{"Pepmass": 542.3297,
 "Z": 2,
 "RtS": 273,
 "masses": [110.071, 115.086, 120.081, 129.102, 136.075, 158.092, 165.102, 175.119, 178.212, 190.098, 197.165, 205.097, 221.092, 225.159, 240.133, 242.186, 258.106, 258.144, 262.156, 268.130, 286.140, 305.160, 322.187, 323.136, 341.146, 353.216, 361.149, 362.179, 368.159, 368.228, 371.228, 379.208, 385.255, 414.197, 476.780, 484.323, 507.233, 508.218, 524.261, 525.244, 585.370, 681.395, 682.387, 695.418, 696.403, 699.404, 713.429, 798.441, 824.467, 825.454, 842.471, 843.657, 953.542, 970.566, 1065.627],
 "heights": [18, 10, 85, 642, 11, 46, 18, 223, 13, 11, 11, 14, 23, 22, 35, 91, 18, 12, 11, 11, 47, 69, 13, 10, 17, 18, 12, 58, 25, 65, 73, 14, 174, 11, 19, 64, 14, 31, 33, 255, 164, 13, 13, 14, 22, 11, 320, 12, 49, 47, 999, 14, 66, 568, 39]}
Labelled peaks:
  158.092 y(1)-NH3
  175.119 y(1)
  225.159 b(2)-NH3
  240.133 internal KE-H2O
  242.186 b(2)
  258.106 internal EQ
  258.144 internal KE
  353.216 b(3)-H2O
  368.228 y(3)-NH3
  371.228 b(3)
  385.255 y(3)
  476.780 y(8)-H2O++
  484.323 y(4)
  585.370 y(5)
  681.395 b(6)-H2O
  695.418 y(6)-H2O
  696.403 y(6)-NH3
  699.404 b(6)
  713.429 y(6)
  824.467 y(7)-H2O
  842.471 y(7)
  953.542 y(8)-NH3
  970.566 y(8)
Sequences that fit: {"IKEQTVPIR": "secure"}
Molecular formula: C48H86N14O14
Monoisotopic mass: 1082.6448 Da
Matched intensity: 66%
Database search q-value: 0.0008

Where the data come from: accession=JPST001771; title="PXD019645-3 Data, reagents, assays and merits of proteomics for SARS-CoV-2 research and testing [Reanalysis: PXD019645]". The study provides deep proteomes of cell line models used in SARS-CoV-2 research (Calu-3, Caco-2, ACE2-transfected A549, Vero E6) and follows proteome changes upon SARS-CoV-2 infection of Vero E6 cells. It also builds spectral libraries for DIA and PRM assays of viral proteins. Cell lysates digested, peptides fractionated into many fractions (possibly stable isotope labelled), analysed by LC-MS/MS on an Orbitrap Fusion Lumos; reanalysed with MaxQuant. Sample conditions: material: cells. Protease: trypsin. What were the spectra measured on? Orbitrap Fusion Lumos.